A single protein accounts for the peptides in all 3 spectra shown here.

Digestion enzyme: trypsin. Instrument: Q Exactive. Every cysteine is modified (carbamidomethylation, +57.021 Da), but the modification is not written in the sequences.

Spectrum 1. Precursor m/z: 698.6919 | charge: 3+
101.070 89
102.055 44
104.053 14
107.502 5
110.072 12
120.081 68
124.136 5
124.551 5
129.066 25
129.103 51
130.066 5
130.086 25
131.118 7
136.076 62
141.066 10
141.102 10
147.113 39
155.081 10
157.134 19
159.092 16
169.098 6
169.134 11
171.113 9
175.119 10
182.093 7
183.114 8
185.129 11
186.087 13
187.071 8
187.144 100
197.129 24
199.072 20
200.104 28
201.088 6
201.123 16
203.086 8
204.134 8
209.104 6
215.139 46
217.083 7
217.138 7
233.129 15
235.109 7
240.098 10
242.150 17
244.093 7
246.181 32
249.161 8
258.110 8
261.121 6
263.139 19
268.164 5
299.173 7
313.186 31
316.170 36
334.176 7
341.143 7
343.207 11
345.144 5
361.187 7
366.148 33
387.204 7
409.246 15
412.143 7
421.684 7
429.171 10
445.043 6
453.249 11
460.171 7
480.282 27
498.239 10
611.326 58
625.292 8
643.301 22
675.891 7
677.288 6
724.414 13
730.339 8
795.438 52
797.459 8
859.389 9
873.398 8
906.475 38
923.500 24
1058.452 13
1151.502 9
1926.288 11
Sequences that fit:
#1 TLGQQDSEQALQAIMAYVK [99%]
Annotated peaks:
| m/z | ion |
|---|---|
| 101.070 | immonium Q |
| 102.055 | immonium E |
| 104.053 | immonium M |
| 129.103 | y1-H2O |
| 130.086 | y1-NH3 |
| 136.076 | immonium Y |
| 147.113 | y1 |
| 187.144 | a2 |
| 197.129 | b2-H2O |
| 215.139 | b2 |
| 246.181 | y2 |
| 299.173 | int. LGQ |
| 313.186 | int. QAL |
| 316.170 | int. AIM |
| 334.176 | int. AYV |
| 345.144 | int. SEQ |
| 366.148 | int. MAY |
| 387.204 | int. AIMA |
| 409.246 | y3 |
| 429.171 | int. GQQD |
| 460.171 | int. QDSE |
| 480.282 | y4 |
| 611.326 | y5 |
| 625.292 | b6-H2O |
| 643.301 | b6 |
| 724.414 | y6 |
| 730.339 | b7 |
| 795.438 | y7 |
| 859.389 | b8 |
| 906.475 | y8-NH3 |
| 923.500 | y8 |

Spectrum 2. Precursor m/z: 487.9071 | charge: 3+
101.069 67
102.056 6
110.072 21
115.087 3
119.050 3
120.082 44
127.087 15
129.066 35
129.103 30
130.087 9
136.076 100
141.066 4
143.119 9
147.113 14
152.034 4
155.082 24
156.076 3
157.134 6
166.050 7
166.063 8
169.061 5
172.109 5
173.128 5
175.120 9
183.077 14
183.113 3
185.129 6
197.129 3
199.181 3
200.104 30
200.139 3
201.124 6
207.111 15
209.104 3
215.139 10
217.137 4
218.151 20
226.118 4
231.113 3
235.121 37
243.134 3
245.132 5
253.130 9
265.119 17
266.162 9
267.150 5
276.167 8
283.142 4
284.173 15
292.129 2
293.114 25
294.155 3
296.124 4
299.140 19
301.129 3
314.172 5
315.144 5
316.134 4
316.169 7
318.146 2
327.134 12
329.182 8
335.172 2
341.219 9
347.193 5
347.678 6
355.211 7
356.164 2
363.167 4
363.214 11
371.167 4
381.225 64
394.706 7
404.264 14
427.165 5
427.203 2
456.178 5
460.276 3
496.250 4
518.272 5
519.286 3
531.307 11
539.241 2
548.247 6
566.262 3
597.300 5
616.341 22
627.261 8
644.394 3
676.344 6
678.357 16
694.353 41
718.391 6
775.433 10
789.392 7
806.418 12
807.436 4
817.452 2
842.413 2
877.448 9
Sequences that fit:
#1 GAAYYEIPTDPHK [99%]
Annotated peaks:
| m/z | ion |
|---|---|
| 102.056 | immonium E |
| 110.072 | immonium H |
| 129.066 | b2 |
| 129.103 | y1-H2O |
| 130.087 | y1-NH3 |
| 136.076 | immonium Y |
| 147.113 | y1 |
| 172.109 | a3 |
| 200.104 | b3 |
| 266.162 | y2-H2O |
| 284.173 | y2 |
| 335.172 | a4 |
| 347.678 | y6 2+ |
| 363.167 | b4 |
| 363.214 | y3-H2O |
| 381.225 | y3 |
| 456.178 | int. YYE |
| 496.250 | y4 |
| 548.247 | int. PTDPH |
| 597.300 | y5 |
| 676.344 | y6-H2O |
| 694.353 | y6 |
| 807.436 | y7 |

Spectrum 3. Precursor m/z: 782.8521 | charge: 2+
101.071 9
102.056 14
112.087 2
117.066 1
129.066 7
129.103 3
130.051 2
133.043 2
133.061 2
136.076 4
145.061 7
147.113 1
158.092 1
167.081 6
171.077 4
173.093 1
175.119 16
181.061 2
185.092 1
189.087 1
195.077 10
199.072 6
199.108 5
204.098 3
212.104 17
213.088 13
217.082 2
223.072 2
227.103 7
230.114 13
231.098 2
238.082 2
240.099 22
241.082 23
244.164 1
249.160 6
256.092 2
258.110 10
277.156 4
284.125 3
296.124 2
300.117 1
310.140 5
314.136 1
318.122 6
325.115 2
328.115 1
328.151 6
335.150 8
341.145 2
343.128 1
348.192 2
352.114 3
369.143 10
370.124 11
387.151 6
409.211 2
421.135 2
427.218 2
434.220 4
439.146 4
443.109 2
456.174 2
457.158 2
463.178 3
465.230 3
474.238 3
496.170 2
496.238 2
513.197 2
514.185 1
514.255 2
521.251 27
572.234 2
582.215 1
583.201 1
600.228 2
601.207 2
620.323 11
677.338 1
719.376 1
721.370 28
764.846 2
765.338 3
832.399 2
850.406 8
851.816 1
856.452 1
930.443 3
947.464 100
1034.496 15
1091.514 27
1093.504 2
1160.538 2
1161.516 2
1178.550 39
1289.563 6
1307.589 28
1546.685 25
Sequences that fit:
#1 QEESGSPETVSVCR [99%]
Annotated peaks:
| m/z | ion |
|---|---|
| 101.071 | a1 |
| 102.056 | immonium E |
| 112.087 | immonium R-NH3 |
| 117.066 | int. SG-CO |
| 133.043 | immonium C(cam) |
| 145.061 | int. SG |
| 158.092 | y1-NH3 |
| 167.081 | int. SP-H2O |
| 175.119 | y1 |
| 185.092 | int. SP |
| 189.087 | int. ES-CO |
| 199.072 | int. ES-H2O |
| 199.108 | int. PE-CO |
| 213.088 | int. ET-H2O |
| 217.082 | int. ES |
| 227.103 | int. PE |
| 230.114 | a2 |
| 231.098 | int. ET |
| 240.099 | b2-H2O |
| 241.082 | b2-NH3 |
| 258.110 | b2 |
| 296.124 | int. SPE-H2O |
| 310.140 | int. PET-H2O |
| 314.136 | int. SPE |
| 318.122 | y2-NH3 |
| 328.151 | int. PET |
| 335.150 | y2 |
| 369.143 | b3-H2O |
| 370.124 | b3-NH3 |
| 387.151 | b3 |
| 427.218 | int. PETV |
| 434.220 | y3 |
| 456.174 | b4-H2O |
| 457.158 | b4-NH3 |
| 465.230 | y8-H2O 2+ |
| 474.238 | y8 2+ |
| 513.197 | b5-H2O |
| 514.185 | b5-NH3 |
| 514.255 | int. PETVS |
| 521.251 | y4 |
| 600.228 | b6-H2O |
| 601.207 | b6-NH3 |
| 620.323 | y5 |
| 721.370 | y6 |
| 832.399 | y7-H2O |
| 850.406 | y7 |
| 930.443 | y8-NH3 |
| 947.464 | y8 |
| 1034.496 | y9 |
| 1091.514 | y10 |
| 1160.538 | y11-H2O |
| 1161.516 | y11-NH3 |
| 1178.550 | y11 |
| 1289.563 | y12-H2O |
| 1307.589 | y12 |

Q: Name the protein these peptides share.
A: SSD domain-containing protein (HMPREF9195_00401, A0AA87NNA2, Treponema medium).

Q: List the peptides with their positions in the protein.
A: QEESGSPETVSVCR (173-186), GAAYYEIPTDPHK (650-662), TLGQQDSEQALQAIMAYVK (707-725).

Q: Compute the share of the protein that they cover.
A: The protein has 922 residues and they cover 46 of them (5%).